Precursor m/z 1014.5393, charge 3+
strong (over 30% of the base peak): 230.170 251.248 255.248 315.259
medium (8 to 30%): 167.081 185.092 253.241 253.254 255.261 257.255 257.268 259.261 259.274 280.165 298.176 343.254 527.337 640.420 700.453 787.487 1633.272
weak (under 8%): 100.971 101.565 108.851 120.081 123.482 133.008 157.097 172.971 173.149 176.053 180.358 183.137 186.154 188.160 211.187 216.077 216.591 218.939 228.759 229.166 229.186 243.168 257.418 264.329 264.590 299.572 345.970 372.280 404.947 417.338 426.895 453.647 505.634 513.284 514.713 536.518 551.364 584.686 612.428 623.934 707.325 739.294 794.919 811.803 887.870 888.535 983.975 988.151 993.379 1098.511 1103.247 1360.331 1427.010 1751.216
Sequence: [TMT6plex]-LPSLFTLGDGDEYEGFTNRPLNK[TMT6plex] 90%
Modifications: a TMT 6/10/11-plex tag on the N-terminus and a TMT 6/10/11-plex tag on K23 | Precursor mass error: +1.6 ppm | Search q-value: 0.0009 | From protein: protein-tyrosine-phosphatase (MGAL_10B075682, A0A8B6HHH4) | Stretches of unproven order: P2-S3, L7-R19, P20-K23
Identified fragments:
700.453,y4
343.254,b1 +[TMT6plex]-L
527.337,b3 +PS
640.420,b4 +L
787.487,b5 +F
888.535,b6 +T
983.975,y15-NH3(2+)
315.259,a1
612.428,a4
120.081,immonium F
230.170,whole tag

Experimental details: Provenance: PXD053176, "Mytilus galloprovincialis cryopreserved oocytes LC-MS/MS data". This one is from Mytilus galloprovincialis. Experimental condition: material: oocytes; multiplexed conditions: seawater control, DMSO 1.5 M, ethylene glycol 1.5 M, each cryoprotectant with flash freezing or monitored slow freezing; fraction: 6. Proteolysis: trypsin. The spectra were recorded on LTQ Orbitrap Elite.